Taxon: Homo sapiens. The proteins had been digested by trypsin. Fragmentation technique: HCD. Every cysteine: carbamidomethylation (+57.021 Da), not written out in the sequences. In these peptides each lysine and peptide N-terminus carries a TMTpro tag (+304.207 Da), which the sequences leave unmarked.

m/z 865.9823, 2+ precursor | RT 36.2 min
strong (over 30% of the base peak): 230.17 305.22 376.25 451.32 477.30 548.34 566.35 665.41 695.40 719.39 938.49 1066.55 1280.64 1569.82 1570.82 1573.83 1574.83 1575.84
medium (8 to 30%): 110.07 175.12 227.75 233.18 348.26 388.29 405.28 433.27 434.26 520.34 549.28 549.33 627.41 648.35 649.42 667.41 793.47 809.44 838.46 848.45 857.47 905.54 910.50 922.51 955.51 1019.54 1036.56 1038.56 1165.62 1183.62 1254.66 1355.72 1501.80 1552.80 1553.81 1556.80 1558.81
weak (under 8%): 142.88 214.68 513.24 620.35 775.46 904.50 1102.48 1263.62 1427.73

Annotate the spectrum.
tag ion 305.22; a1 348.26; b1 376.25; y1 451.32; b2 477.30; a3 520.34; b3 548.34; y2 566.35; y3 665.41; a4 667.41; b4 695.40; y4-H2O 775.46; y4 793.47; b5 809.44; precursor-NH3²⁺ 857.47; y5-H2O 904.50; a6 910.50; y5 922.51; b6 938.49; y6-NH3 1019.54; y6 1036.56; a7 1038.56; b7 1066.55; b8 1165.62; y7 1183.62; y8 1254.66; b9-NH3 1263.62; b9 1280.64; y9 1355.72

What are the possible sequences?
ATAFNEQVDK (prob. 99%)